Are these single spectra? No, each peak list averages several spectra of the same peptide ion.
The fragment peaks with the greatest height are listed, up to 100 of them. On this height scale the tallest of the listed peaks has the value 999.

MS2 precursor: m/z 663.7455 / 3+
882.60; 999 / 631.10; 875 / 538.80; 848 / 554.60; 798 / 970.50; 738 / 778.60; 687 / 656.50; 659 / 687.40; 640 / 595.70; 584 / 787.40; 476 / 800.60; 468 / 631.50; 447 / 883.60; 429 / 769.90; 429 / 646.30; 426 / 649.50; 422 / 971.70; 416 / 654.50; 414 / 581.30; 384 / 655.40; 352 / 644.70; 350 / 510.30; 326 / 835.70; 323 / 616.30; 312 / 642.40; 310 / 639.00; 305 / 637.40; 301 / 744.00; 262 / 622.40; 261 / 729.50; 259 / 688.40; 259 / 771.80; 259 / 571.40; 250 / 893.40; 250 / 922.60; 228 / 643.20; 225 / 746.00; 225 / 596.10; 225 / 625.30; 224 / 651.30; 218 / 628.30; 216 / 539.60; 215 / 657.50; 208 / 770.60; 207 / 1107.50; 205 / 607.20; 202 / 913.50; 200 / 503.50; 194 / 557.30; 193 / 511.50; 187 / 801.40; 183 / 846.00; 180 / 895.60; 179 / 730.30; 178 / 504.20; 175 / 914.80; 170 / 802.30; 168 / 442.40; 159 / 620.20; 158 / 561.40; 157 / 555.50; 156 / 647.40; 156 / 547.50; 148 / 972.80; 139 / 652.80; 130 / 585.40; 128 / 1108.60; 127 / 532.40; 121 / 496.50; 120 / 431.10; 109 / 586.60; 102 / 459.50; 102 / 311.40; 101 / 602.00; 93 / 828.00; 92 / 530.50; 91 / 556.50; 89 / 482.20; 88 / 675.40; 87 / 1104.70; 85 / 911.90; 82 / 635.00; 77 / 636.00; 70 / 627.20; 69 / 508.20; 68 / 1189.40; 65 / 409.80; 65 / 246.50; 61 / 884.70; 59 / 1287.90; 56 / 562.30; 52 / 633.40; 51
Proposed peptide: RLGTLDILHGLAILSLVGK (confidence 0.99)
Modified residues: none
Elemental formula: C91H161N25O24
Calculated monoisotopic mass: 1988.2146 Da
Matched intensity: 39%
Protein: Aspartokinase (hom3, O60163)
Taxon: Schizosaccharomyces pombe
Order not fixed by the main ion series: R1-D6, L16-K19
Peak assignments:
| m/z | ion |
|---|---|
| 503.50 | y(5) |
| 510.30 | b(9)(2+) |
| 538.80 | b(10)(2+) |
| 554.60 | y(11)(2+) |
| 595.70 | b(11)(2+) |
| 616.30 | y(6) |
| 631.10 | b(12)(2+) |
| 656.50 | b(6) |
| 657.50 | b(6) M+1 |
| 687.40 | b(13)(2+) |
| 729.50 | y(7) |
| 744.00 | b(14)(2+) |
| 787.40 | b(15)(2+) |
| 800.60 | y(8) |
| 801.40 | y(8) M+1 |
| 882.60 | b(8) |
| 883.60 | b(8) M+1 |
| 970.50 | y(10) |

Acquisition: Sampled organism(s): Schizosaccharomyces pombe. Fragmentation type: CID. Fragments were measured at unit resolution, so match them within 0.5 m/z.